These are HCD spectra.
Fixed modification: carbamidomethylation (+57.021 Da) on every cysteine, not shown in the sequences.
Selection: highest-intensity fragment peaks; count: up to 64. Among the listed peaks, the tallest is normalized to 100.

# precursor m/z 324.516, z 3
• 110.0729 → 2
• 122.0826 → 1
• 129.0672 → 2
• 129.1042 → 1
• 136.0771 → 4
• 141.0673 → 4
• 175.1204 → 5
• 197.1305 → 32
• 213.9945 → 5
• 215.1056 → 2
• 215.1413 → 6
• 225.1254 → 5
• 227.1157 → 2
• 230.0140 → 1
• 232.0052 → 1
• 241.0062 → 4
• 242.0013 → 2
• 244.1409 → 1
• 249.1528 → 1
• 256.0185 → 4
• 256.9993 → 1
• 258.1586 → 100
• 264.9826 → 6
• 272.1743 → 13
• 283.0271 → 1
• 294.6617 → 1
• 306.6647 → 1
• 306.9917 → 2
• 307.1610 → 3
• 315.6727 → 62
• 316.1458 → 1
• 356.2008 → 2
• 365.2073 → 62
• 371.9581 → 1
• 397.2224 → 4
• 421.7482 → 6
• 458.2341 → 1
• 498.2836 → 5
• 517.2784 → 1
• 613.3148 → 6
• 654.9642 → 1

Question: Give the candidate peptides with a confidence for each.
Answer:
1. ELVDSRPR 99%

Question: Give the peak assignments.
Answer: 175.1204 y1; 215.1056 int. VD; 215.1413 a2; 225.1254 b2-H2O; 244.1409 int. SR; 249.1528 y4-H2O^2; 258.1586 y4^2; 272.1743 y2; 306.6647 y5-H2O^2; 307.1610 y5-NH3^2; 315.6727 y5^2; 356.2008 y6-H2O^2; 365.2073 y6^2; 421.7482 y7^2; 498.2836 y4-NH3; 613.3148 y5-NH3

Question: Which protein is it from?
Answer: Tumor necrosis factor receptor superfamily member 8 (TNFRSF8, P28908), residues 434 to 441.

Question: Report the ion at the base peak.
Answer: For m/z 258.1586, the assignment is y4^2: the last 4 residues (SRPR), charge 2+.

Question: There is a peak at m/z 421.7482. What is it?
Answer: The m/z 421.7482 peak is y7^2, meaning the last 7 residues (LVDSRPR), charge 2+.